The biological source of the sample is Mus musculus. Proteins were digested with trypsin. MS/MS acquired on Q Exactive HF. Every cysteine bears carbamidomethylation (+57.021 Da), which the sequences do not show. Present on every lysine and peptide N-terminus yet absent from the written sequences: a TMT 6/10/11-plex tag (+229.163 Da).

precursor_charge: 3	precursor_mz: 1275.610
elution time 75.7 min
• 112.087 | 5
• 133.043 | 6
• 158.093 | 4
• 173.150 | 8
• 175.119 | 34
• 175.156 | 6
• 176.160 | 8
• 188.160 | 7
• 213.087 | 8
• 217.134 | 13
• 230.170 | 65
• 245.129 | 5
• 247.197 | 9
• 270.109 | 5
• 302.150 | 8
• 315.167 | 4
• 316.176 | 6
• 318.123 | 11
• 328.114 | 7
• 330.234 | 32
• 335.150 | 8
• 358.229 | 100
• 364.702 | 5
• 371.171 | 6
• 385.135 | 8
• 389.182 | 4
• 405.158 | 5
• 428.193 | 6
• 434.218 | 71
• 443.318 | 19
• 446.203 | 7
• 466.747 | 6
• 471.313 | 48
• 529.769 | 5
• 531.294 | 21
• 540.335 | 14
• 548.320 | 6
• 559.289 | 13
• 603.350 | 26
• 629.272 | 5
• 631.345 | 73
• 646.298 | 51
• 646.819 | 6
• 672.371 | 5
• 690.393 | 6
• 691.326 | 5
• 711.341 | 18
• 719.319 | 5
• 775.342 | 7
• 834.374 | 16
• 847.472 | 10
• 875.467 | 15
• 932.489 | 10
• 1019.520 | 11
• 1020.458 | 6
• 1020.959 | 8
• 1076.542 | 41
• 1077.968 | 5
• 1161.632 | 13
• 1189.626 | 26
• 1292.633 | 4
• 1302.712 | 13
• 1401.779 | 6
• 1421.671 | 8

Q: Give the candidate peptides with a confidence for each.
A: QICPFGSGIIVGPDDSAVDMDECKEPDVCR (high)

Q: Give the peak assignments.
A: 175.119 y1, 335.150 y2, 434.218 y3, 646.298 y5, 775.342 y6, 1292.633 y8, 646.819 y8²⁺, 1421.671 y9, 711.341 y9²⁺, 834.374 y11²⁺, 1020.458 y15²⁺, 1077.968 y16²⁺, 358.229 b1, 471.313 b2, 631.345 b3, 875.467 b5, 932.489 b6, 1019.520 b7, 1076.542 b8, 1189.626 b9, 1302.712 b10, 1401.779 b11, 158.093 y1-NH3, 318.123 y2-NH3, 629.272 y5-NH3, 330.234 a1, 443.318 a2, 603.350 a3, 847.472 a5, 1161.632 a9, 213.087 int(PD), 217.134 int(PF-CO), 245.129 int(PF), 270.109 int(GPD), 302.150 int(PFG), 315.167 int(GSGI), 328.114 int(PDD), 385.135 int(GPDD), 389.182 int(PFGS), 405.158 int(CPF), 446.203 int(PFGSG), 559.289 int(PFGSGI), 112.087 imm. R-NH3, 133.043 imm. C(cam), 230.170 whole tag, 1020.959 y15²⁺ isotope

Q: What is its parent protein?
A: Fibrillin-1 (Fbn1, Q61554), residues 2111 to 2140.

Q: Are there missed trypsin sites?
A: Cleavage was missed after K24, for a total of 1.

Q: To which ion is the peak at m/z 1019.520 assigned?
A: Peak m/z 1019.520 -> b7: the first 7 residues (QICPFGS), charge 1+.